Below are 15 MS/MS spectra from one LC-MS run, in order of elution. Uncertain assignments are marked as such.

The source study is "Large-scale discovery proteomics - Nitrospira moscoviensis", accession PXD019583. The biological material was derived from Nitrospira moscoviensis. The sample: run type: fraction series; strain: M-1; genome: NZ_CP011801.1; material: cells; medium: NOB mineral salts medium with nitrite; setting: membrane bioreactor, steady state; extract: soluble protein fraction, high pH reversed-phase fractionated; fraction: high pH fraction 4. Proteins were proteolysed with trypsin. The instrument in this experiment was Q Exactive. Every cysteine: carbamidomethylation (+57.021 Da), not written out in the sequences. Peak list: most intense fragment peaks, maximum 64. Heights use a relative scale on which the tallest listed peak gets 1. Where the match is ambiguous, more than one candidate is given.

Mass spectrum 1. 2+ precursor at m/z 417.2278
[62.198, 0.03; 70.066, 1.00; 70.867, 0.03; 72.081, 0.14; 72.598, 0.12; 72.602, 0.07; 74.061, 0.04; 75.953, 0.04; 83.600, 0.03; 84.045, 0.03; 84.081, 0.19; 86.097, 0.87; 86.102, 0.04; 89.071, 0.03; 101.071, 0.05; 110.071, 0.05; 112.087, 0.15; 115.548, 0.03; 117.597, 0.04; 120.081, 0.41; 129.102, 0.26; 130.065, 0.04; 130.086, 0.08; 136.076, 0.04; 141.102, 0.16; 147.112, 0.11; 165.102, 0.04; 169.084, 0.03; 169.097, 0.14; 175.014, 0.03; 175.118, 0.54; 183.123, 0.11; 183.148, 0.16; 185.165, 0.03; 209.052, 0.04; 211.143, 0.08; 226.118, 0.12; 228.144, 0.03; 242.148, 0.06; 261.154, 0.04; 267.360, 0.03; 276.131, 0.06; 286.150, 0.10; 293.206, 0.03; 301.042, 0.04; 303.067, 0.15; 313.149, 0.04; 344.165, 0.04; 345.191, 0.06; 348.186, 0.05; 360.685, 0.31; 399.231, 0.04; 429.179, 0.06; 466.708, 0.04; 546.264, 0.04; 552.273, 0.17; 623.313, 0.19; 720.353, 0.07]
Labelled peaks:
| m/z | ion |
|---|---|
| 147.112 | y1+ |
| 261.154 | y2+ |
| 348.186 | y3+ |
| 552.273 | y5+ |
| 623.313 | y6+ |
| 360.685 | y7++ |
| 211.143 | b2+ |
| 129.102 | y1-H2O+ |
| 130.086 | y1-NH3+ |
| 183.148 | a2+ |
| 141.102 | int(PA-CO) |
| 169.097 | int(PA) |
| 226.118 | int(PAG) |
| 276.131 | int(AGF) |
| 70.066 | imm(P) |
| 84.081 | imm(K-NH3) |
| 86.097 | imm(L/I) |
| 120.081 | imm(F) |
Putative IDs:
1. LPAGFSNK, 0.99
Precursor mass error: -3.9 ppm
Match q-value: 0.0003
Protein: Plastocyanin-like domain-containing protein (NITMOv2_3660, A0A0K2GHG0)
Precursor neutral mass: 832.441 Da

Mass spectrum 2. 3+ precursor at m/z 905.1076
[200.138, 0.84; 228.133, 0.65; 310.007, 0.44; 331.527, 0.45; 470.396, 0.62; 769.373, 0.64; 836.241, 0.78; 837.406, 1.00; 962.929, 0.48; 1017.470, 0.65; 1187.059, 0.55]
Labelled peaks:
| m/z | ion |
|---|---|
| 769.373 | y6+ |
| 837.406 | y15++ |
| 1017.470 | y19++ |
| 1187.059 | y23++ |
| 228.133 | b2+ |
| 200.138 | a2+ |
Putative IDs:
1. QVLGPGQGTMAPAGEEHGVKNHTNQR, 0.60
Precursor neutral mass: 2712.301 Da

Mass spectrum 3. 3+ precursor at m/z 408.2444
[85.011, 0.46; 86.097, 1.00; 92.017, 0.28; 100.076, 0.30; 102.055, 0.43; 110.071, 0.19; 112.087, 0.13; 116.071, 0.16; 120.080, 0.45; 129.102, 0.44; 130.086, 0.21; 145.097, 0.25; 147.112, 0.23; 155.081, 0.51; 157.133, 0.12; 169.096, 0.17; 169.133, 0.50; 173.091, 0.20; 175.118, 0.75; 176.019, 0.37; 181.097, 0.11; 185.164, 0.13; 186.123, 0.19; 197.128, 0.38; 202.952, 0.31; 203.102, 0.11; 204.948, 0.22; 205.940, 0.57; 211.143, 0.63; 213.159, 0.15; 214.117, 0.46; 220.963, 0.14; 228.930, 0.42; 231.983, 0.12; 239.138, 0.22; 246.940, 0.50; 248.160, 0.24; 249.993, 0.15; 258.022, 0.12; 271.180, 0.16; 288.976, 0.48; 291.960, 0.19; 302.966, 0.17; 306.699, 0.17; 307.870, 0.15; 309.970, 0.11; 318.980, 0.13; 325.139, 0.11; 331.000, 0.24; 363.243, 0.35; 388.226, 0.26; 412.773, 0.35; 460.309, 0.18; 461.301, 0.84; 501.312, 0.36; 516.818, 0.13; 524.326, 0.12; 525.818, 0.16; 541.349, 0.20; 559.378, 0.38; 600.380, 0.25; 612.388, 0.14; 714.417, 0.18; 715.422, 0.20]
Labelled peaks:
| m/z | ion |
|---|---|
| 175.118 | y1+ |
| 541.349 | y4+ |
| 271.180 | y4++ |
| 612.388 | y5+ |
| 306.699 | y5++ |
| 363.243 | y6++ |
| 412.773 | y7++ |
| 461.301 | y8++ |
| 307.870 | y8+++ |
| 525.818 | y9++ |
| 173.091 | b2+ |
| 524.326 | y4-NH3+ |
| 516.818 | y9-H2O++ |
| 155.081 | b2-H2O+ |
| 145.097 | a2+ |
| 86.097 | imm(L/I) |
| 102.055 | imm(E) |
| 112.087 | imm(R-NH3) |
Putative IDs:
1. ATEPVLAPIRR, 0.99
Precursor mass error: -6.5 ppm
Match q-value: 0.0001
Protein: YggT family protein (NITMOv2_0632, A0A0K2G7Y5)
Precursor neutral mass: 1221.711 Da
Likely co-fragmented peptide: VNVLNVR [z=2] - b2+ 214.117, y3+ 388.226, y4+ 501.312, y5+ 600.380, y6+ 714.417

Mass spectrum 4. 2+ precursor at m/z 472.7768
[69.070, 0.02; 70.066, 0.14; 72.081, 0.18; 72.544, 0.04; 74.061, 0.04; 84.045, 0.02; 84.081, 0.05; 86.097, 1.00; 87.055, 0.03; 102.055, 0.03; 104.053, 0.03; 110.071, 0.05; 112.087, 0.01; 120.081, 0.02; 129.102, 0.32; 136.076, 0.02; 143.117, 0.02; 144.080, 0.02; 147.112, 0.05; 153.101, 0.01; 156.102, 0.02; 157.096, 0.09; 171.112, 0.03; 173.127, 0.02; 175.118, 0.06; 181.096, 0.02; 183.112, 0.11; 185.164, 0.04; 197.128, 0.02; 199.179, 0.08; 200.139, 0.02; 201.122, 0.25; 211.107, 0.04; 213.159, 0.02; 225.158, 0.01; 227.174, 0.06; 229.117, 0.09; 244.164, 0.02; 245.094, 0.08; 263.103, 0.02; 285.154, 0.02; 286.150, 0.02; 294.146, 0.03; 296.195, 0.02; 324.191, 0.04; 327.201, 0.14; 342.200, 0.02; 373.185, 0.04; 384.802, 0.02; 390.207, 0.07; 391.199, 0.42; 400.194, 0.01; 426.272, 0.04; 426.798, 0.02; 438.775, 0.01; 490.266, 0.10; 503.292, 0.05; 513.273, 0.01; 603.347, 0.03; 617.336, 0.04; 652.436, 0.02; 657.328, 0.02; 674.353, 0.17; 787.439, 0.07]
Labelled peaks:
| m/z | ion |
|---|---|
| 147.112 | y1+ |
| 294.146 | y2+ |
| 391.199 | y3+ |
| 490.266 | y4+ |
| 603.347 | y5+ |
| 229.117 | b2+ |
| 342.200 | b3+ |
| 129.102 | y1-H2O+ |
| 373.185 | y3-H2O+ |
| 426.272 | y4-CH4SO+ |
| 652.436 | y6-CH4SO+ |
| 211.107 | b2-H2O+ |
| 324.191 | b3-H2O+ |
| 102.055 | a1+ |
| 201.122 | a2+ |
| 185.164 | int(VI-CO) |
| 197.128 | int(VP) |
| 199.179 | int(II-CO) |
| 213.159 | int(VI) |
| 227.174 | int(II) |
| 245.094 | int(PM[Oxidation]) |
| 70.066 | imm(P) |
| 72.081 | imm(V) |
| 84.045 | imm(E-H2O) |
| 84.081 | imm(K-NH3) |
| 86.097 | imm(L/I) |
| 104.053 | imm(M) |
Putative IDs:
1. EVIIVPM[Oxidation]K, 0.99
Precursor mass error: -2.3 ppm
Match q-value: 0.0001
Protein: Uncharacterized protein (NITMOv2_3171, A0A0K2GF33)
Precursor neutral mass: 943.539 Da
Likely co-fragmented peptide: GVLGNLSQR [z=2] - b2+ 157.096, y1+ 175.118, b4+ 327.201, y3+ 390.207, y4+ 503.292, y5+ 617.336, y6+ 674.353, y7+ 787.439

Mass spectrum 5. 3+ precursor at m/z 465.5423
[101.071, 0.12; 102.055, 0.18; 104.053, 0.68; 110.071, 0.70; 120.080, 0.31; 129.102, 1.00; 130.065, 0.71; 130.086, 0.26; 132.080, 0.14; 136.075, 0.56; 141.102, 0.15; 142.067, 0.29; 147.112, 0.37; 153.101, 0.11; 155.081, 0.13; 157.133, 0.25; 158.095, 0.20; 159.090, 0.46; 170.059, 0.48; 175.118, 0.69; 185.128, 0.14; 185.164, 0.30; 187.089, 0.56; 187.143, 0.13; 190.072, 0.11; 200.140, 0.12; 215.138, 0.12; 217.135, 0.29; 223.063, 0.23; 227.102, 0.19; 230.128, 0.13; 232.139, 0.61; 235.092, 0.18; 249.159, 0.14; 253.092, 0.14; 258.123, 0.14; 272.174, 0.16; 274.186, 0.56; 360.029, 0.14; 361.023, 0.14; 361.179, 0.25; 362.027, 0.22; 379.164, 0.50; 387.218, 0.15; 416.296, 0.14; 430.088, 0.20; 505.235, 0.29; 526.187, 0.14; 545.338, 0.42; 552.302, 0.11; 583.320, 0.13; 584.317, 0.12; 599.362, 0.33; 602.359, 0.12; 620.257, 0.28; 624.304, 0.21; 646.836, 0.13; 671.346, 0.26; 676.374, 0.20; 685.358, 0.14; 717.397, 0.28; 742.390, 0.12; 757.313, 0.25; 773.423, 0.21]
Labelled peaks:
| m/z | ion |
|---|---|
| 175.118 | y1+ |
| 232.139 | y2+ |
| 505.235 | y5+ |
| 620.257 | y6+ |
| 757.313 | y7+ |
| 379.164 | y7++ |
| 158.095 | y1-NH3+ |
| 235.092 | a2+ |
| 104.053 | imm(M) |
| 110.071 | imm(H) |
| 136.075 | imm(Y) |
Putative IDs:
1. MMIYVHDSADGR, 0.90
Precursor mass error: -4.9 ppm
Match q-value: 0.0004
Protein: Putative Permease, YjgP/YjgQ family (NITMOv2_1859, A0A0K2GBN2)
Precursor neutral mass: 1393.605 Da

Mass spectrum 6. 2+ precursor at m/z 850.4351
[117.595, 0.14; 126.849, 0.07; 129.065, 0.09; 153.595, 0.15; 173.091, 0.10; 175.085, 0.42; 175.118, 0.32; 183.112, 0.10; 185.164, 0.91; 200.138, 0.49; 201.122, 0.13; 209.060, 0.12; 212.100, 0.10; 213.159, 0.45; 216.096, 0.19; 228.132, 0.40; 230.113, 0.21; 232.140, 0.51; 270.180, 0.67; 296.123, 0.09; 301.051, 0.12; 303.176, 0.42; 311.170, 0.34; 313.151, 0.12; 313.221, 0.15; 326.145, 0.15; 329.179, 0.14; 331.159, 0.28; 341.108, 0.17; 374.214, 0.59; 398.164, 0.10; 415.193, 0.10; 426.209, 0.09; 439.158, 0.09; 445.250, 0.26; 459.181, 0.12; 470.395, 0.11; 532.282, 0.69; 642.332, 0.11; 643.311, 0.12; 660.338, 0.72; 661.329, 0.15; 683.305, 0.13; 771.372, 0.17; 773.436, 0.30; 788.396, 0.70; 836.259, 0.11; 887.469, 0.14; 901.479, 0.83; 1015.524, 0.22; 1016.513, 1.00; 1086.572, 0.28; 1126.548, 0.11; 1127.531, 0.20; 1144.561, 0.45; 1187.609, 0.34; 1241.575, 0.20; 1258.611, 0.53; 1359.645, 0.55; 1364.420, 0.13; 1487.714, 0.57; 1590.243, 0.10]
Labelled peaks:
| m/z | ion |
|---|---|
| 175.118 | y1+ |
| 232.140 | y2+ |
| 303.176 | y3+ |
| 374.214 | y4+ |
| 445.250 | y5+ |
| 532.282 | y6+ |
| 660.338 | y7+ |
| 788.396 | y8+ |
| 901.479 | y9+ |
| 1016.513 | y10+ |
| 1144.561 | y11+ |
| 1258.611 | y12+ |
| 1359.645 | y13+ |
| 1487.714 | y15+ |
| 213.159 | b2+ |
| 270.180 | b3+ |
| 642.332 | y7-H2O+ |
| 643.311 | y7-NH3+ |
| 771.372 | y8-NH3+ |
| 1126.548 | y11-H2O+ |
| 1127.531 | y11-NH3+ |
| 1241.575 | y12-NH3+ |
| 185.164 | a2+ |
| 129.065 | int(GA) |
| 173.091 | int(AT) |
| 212.100 | int(GAT-H2O) |
| 216.096 | int(TN) |
| 228.132 | int(VGA) |
| 230.113 | int(GAT) |
| 329.179 | int(VGAT) |
| 415.193 | int(ATNQ) |
| 459.181 | int(TNQD) |
Putative IDs:
1. IVGATNQDLQQSAAAGR, 0.99
Precursor mass error: -5.4 ppm
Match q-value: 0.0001
Protein: Transcriptional regulatory protein ZraR (zraR, A0A0K2GBJ1)
Precursor neutral mass: 1698.856 Da

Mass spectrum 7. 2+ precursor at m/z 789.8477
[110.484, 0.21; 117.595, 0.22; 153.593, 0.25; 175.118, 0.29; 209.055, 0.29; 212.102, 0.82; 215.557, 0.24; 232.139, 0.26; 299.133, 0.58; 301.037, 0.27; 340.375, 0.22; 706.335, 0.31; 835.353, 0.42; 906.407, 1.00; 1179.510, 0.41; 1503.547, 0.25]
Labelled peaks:
| m/z | ion |
|---|---|
| 175.118 | y1+ |
| 232.139 | y2+ |
| 906.407 | y8+ |
| 1179.510 | y10+ |
| 299.133 | int(SPN) |
Putative IDs:
1. TSPNSWAETNMQGR, 0.90
Precursor mass error: -5.3 ppm
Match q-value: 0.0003
Protein: Uncharacterized protein (NITMOv2_1173, A0A0K2G9R6)
Precursor neutral mass: 1577.681 Da

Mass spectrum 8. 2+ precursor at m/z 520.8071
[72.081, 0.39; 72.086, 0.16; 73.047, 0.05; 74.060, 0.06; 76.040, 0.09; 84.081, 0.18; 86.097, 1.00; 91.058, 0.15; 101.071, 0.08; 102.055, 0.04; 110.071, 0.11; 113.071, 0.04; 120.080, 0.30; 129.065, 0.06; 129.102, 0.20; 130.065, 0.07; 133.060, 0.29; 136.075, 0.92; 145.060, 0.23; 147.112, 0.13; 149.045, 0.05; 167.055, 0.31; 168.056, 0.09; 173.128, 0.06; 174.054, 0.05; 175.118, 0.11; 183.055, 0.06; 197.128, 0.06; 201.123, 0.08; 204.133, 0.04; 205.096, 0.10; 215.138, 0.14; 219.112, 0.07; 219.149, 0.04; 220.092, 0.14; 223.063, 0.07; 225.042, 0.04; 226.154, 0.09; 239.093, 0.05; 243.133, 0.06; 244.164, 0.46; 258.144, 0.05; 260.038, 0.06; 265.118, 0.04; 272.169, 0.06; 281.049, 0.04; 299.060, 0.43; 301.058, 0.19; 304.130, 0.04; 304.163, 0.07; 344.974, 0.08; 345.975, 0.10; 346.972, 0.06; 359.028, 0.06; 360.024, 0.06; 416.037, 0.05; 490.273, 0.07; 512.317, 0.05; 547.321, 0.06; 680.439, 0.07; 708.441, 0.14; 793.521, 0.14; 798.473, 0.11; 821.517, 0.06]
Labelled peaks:
| m/z | ion |
|---|---|
| 76.040 | y1+ |
| 133.060 | y2+ |
| 220.092 | y3+ |
| 798.473 | y8+ |
| 243.133 | b2+ |
| 512.317 | b4+ |
| 708.441 | b6+ |
| 821.517 | b7+ |
| 215.138 | a2+ |
| 680.439 | a6+ |
| 793.521 | a7+ |
| 258.144 | int(ISG) |
| 72.081 | imm(V) |
| 86.097 | imm(L/I) |
| 102.055 | imm(E) |
Putative IDs:
1. IEIRPVISGG, 0.99
Precursor mass error: -2.8 ppm
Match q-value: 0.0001
Protein: Putative Thiamine biosynthesis protein ThiS (NITMOv2_3748, A0A0K2GH15)
Precursor neutral mass: 1039.600 Da

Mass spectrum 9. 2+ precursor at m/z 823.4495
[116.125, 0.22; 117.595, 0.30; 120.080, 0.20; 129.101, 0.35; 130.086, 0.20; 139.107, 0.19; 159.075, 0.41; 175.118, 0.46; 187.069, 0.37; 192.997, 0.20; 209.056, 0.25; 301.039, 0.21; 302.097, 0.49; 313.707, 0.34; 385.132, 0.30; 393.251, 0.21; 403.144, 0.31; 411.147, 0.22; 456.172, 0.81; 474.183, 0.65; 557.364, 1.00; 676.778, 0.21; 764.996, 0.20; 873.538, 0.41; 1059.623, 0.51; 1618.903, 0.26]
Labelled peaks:
| m/z | ion |
|---|---|
| 557.364 | y5+ |
| 873.538 | y8+ |
| 1059.623 | y10+ |
| 187.069 | b2+ |
| 302.097 | b3+ |
| 403.144 | b4+ |
| 474.183 | b5+ |
| 129.101 | y1-H2O+ |
| 130.086 | y1-NH3+ |
| 385.132 | b4-H2O+ |
| 456.172 | b5-H2O+ |
| 159.075 | a2+ |
Putative IDs:
1. DADTAISVSTKPLTVK, 0.90
Precursor mass error: -5.4 ppm
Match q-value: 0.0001
Protein: Threonine synthase (thrC, A0A0K2GIS5)
Precursor neutral mass: 1644.884 Da

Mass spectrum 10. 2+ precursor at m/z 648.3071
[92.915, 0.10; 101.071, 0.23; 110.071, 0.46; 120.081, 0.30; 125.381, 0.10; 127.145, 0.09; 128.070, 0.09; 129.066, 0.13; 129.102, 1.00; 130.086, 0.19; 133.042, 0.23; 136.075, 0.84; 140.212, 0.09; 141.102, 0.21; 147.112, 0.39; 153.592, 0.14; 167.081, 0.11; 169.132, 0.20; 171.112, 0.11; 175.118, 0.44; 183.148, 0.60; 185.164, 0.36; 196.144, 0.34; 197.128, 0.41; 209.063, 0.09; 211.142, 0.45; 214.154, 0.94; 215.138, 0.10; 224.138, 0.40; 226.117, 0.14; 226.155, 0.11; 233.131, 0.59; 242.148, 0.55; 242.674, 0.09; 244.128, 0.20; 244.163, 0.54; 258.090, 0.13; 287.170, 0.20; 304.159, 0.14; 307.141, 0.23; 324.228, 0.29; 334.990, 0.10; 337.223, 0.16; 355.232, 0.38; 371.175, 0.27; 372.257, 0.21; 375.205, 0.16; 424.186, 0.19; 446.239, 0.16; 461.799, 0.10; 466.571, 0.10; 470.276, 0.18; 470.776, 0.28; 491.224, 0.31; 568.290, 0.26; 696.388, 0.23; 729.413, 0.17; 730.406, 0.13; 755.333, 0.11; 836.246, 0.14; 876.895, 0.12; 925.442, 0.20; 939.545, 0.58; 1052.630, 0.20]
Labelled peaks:
| m/z | ion |
|---|---|
| 147.112 | y1+ |
| 307.141 | y2+ |
| 491.224 | y4+ |
| 755.333 | y6+ |
| 925.442 | y8+ |
| 568.290 | y10++ |
| 258.090 | b2+ |
| 371.175 | b3+ |
| 129.102 | y1-H2O+ |
| 130.086 | y1-NH3+ |
| 133.042 | a1+ |
| 136.075 | imm(Y) |
Putative IDs:
1. CPLGLTYPSCK, 0.99
Precursor mass error: -4.1 ppm
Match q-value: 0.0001
Protein: Adenosylmethionine-8-amino-7-oxononanoate aminotransferase (bioA, A0A0K2GFS8)
Precursor neutral mass: 1294.600 Da
Likely co-fragmented peptide: QLLPLIEDKPK [z=2] - b2+ 242.148, y2+ 244.163, b3+ 355.232, y3+ 372.257, y6+ 729.413, y8+ 939.545, y9+ 1052.630

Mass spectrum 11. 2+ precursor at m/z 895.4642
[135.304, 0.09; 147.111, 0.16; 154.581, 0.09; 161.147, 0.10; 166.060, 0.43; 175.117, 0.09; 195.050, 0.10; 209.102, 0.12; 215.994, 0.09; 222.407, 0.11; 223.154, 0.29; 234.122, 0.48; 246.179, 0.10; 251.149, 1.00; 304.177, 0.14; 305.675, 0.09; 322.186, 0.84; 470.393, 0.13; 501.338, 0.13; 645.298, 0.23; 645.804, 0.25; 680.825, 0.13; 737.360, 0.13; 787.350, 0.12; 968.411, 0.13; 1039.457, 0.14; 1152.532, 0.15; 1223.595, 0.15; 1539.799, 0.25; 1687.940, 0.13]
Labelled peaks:
| m/z | ion |
|---|---|
| 147.111 | y1+ |
| 246.179 | y2+ |
| 501.338 | y5+ |
| 251.149 | b2+ |
| 322.186 | b3+ |
| 645.298 | b11++ |
| 737.360 | b13++ |
| 304.177 | b3-H2O+ |
| 223.154 | a2+ |
| 209.102 | int(HA) |
| 645.804 | b11++ iso1 |
Putative IDs:
1. IHALCLEAEHDIAAVK, 0.90
Precursor mass error: -3.0 ppm
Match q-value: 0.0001
Protein: Uncharacterized protein (NITMOv2_4861, A0A0K2GK44)
Precursor neutral mass: 1788.914 Da

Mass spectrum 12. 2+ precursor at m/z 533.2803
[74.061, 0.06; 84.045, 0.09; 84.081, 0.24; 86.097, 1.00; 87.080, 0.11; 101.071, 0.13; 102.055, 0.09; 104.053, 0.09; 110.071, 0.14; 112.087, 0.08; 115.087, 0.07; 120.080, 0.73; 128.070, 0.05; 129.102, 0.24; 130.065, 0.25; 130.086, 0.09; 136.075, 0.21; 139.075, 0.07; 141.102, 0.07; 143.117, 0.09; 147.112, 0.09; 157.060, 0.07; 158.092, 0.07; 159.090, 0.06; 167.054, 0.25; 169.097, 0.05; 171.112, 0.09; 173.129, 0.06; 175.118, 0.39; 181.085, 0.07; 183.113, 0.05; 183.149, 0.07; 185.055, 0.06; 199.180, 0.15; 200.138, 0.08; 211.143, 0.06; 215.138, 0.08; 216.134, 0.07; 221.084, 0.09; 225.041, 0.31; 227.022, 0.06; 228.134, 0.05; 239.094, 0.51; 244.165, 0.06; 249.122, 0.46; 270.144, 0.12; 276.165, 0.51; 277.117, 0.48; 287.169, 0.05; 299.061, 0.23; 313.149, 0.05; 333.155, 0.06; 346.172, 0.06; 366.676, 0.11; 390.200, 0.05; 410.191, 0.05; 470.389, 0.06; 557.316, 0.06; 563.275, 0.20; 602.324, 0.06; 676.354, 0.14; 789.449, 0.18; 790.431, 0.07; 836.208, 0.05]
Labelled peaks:
| m/z | ion |
|---|---|
| 175.118 | y1+ |
| 276.165 | y2+ |
| 563.275 | y5+ |
| 676.354 | y6+ |
| 789.449 | y7+ |
| 277.117 | b2+ |
| 390.200 | b3+ |
| 158.092 | y1-NH3+ |
| 249.122 | a2+ |
| 215.138 | int(LT) |
| 74.061 | imm(T) |
| 84.045 | imm(E-H2O) |
| 86.097 | imm(L/I) |
| 102.055 | imm(E) |
| 112.087 | imm(R-NH3) |
| 120.080 | imm(F) |
Putative IDs:
1. FELLTADTR, 0.99
Precursor mass error: -3.9 ppm
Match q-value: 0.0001
Protein: PIN domain-containing protein (NITMOv2_2772, A0A0K2GE00)
Precursor neutral mass: 1064.546 Da

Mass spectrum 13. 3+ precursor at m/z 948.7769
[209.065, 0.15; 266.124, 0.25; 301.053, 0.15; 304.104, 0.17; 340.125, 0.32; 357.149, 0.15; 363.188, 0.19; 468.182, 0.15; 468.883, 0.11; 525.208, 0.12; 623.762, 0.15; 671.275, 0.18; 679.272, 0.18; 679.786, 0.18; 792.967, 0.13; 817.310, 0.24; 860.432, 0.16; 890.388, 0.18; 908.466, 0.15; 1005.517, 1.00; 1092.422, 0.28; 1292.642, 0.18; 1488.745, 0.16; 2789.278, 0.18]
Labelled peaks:
| m/z | ion |
|---|---|
| 363.188 | y3+ |
| 908.466 | y8+ |
| 1005.517 | y9+ |
| 340.125 | b3+ |
| 468.182 | b4+ |
| 525.208 | b5+ |
| 817.310 | b7+ |
| 1092.422 | b9+ |
| 679.272 | b11++ |
| 266.124 | int(HQ) |
Putative IDs:
1. DSHQGYEFQHQPVGSAAPPTVTFSEK, 0.90
Precursor mass error: -2.2 ppm
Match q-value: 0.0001
Protein: Uncharacterized protein (NITMOv2_3574, A0A0K2GGA4)
Precursor neutral mass: 2843.309 Da

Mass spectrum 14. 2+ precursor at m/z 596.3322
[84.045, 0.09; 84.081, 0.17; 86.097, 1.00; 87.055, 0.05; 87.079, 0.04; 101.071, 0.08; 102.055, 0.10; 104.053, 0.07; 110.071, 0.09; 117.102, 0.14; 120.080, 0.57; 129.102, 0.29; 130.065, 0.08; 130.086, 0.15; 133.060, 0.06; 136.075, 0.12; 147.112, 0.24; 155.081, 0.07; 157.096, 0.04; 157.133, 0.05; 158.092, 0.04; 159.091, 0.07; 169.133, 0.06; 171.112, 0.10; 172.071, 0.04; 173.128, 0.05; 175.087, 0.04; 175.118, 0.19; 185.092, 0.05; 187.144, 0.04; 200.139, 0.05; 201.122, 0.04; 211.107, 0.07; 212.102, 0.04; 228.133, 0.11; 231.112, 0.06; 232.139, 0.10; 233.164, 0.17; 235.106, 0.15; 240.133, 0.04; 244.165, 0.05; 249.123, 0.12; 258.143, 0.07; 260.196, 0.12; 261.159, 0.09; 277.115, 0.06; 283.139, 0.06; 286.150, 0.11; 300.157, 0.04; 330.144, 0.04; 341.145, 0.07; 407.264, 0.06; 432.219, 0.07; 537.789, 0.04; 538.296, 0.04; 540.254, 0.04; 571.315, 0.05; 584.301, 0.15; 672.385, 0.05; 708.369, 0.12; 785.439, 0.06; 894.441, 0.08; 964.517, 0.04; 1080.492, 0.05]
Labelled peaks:
| m/z | ion |
|---|---|
| 147.112 | y1+ |
| 260.196 | y2+ |
| 407.264 | y3+ |
| 228.133 | b2+ |
| 129.102 | y1-H2O+ |
| 130.086 | y1-NH3+ |
| 537.789 | y9-H2O++ |
| 211.107 | b2-NH3+ |
| 200.139 | a2+ |
| 84.045 | imm(E-H2O) |
| 84.081 | imm(K-NH3) |
| 86.097 | imm(L/I) |
| 101.071 | imm(Q) |
| 102.055 | imm(E) |
| 120.080 | imm(F) |
Putative IDs:
1. VQEDSLLFIK, 0.90
Precursor mass error: -4.1 ppm
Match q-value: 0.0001
Protein: Uncharacterized protein (NITMOv2_2242, A0A0K2GCI4)
Precursor neutral mass: 1190.650 Da

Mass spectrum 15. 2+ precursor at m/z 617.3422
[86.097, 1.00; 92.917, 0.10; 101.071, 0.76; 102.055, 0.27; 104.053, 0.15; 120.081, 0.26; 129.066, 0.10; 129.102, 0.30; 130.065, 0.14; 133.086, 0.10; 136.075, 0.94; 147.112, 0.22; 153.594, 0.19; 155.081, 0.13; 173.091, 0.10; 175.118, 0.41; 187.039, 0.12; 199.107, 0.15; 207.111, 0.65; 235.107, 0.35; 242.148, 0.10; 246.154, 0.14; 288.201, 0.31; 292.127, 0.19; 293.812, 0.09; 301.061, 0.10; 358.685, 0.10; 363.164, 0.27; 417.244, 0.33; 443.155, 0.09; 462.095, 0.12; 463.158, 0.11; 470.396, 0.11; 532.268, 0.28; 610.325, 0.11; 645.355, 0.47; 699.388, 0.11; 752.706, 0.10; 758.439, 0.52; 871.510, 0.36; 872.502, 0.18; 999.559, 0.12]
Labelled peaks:
| m/z | ion |
|---|---|
| 175.118 | y1+ |
| 288.201 | y2+ |
| 417.244 | y3+ |
| 532.268 | y4+ |
| 645.355 | y5+ |
| 758.439 | y6+ |
| 235.107 | b2+ |
| 363.164 | b3+ |
| 207.111 | a2+ |
| 242.148 | int(QI) |
| 292.127 | int(YQ) |
| 86.097 | imm(L/I) |
| 101.071 | imm(Q) |
| 102.055 | imm(E) |
| 136.075 | imm(Y) |
Putative IDs:
1. AYQILLDELR, 0.99
Precursor mass error: -5.4 ppm
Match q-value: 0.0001
Protein: ATP-dependent DNA helicase RecG (recG, A0A0K2G9Y6)
Precursor neutral mass: 1232.670 Da